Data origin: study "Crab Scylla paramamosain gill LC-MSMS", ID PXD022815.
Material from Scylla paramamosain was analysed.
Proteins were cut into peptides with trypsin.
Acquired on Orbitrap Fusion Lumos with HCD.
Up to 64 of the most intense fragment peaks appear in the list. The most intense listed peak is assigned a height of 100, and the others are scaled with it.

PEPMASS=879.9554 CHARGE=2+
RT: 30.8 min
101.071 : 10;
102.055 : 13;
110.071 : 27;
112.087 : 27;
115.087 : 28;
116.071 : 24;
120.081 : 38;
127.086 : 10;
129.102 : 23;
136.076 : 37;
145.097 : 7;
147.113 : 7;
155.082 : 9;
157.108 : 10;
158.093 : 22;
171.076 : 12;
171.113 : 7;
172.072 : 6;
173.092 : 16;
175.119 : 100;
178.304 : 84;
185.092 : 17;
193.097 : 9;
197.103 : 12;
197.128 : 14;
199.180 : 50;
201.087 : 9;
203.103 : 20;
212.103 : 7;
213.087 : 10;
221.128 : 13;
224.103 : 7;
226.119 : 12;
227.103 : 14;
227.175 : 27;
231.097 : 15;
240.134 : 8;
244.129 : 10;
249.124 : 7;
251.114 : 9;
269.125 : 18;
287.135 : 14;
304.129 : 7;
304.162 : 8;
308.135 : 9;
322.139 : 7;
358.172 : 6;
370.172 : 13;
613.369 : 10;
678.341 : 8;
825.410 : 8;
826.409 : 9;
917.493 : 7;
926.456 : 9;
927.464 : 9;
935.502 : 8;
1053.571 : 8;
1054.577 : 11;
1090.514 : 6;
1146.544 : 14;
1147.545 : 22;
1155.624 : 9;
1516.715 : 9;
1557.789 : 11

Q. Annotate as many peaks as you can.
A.
y1	175.12
y2	304.16
y6	678.34
y7	825.41
y8	926.46
y10	1146.54
b2	227.18
b5	613.37
y1-H2O	157.11
y1-NH3	158.09
y2-NH3	287.14
y3-NH3	358.17
a2	199.18
int(GYT-H2O)	304.13
int(GYT)	322.14
immonium E	102.06
immonium R-NH3	112.09
immonium F	120.08
immonium Y	136.08
y8 isotope	927.46

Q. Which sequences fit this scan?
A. ILTERGYTFTTTAER
Conf.: high, 99%

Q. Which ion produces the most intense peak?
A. The peak at m/z 175.119 is assigned to y1, which represents the last residue (R), charge 1+.

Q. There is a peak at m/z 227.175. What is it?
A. The peak at m/z 227.175 comes from b2, that is, the first 2 residues (IL), charge 1+.

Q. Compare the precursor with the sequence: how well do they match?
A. Against the calculated m/z of 879.9547, the error is +0.8 ppm.

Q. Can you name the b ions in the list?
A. b2 and b5.